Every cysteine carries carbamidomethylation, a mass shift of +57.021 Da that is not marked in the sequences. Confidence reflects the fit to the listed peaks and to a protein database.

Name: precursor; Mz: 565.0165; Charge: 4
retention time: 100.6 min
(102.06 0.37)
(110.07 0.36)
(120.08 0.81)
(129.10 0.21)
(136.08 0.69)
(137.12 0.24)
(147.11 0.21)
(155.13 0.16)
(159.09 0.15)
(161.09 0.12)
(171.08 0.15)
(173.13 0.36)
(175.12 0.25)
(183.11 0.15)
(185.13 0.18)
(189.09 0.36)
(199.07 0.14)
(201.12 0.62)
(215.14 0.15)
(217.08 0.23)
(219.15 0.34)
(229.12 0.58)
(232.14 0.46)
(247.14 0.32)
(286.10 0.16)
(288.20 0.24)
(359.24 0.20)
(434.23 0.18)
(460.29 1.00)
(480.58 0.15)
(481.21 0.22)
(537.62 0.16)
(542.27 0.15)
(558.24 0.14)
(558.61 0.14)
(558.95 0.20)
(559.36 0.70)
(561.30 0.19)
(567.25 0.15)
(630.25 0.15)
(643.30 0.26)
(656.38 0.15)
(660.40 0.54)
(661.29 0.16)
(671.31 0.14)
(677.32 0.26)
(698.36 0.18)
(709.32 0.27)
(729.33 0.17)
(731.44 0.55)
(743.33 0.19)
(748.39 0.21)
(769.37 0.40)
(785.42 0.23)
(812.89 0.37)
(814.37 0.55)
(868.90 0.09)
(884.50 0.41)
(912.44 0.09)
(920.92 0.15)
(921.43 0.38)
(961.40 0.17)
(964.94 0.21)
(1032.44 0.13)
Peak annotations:
175.12  y1 +R
232.14  y2 +G
561.30  y5 +TLD
698.36  y6 +H
912.44  y8 +VD
769.37  y13++
812.89  y14++ +S
542.27  y14+++
920.92  y16++ +SE
643.30  y17+++ +S
229.12  b2 +ID
868.90  y15-NH3++
201.12  a2
102.06  imm E
110.07  imm H
136.08  imm Y
Sequence: IDTSSESPDHYLVDHTLDGR (99%)
Modified residues: none | Monoisotopic mass: 2256.0295 Da | Share of listed intensity explained: 29% | Source protein: Fatty acid synthase (FASN, P49327) | Organism: Homo sapiens | Neutral mass: 2256.037 Da

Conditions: The sample analysed here came from Homo sapiens. Which fragmentation method? HCD.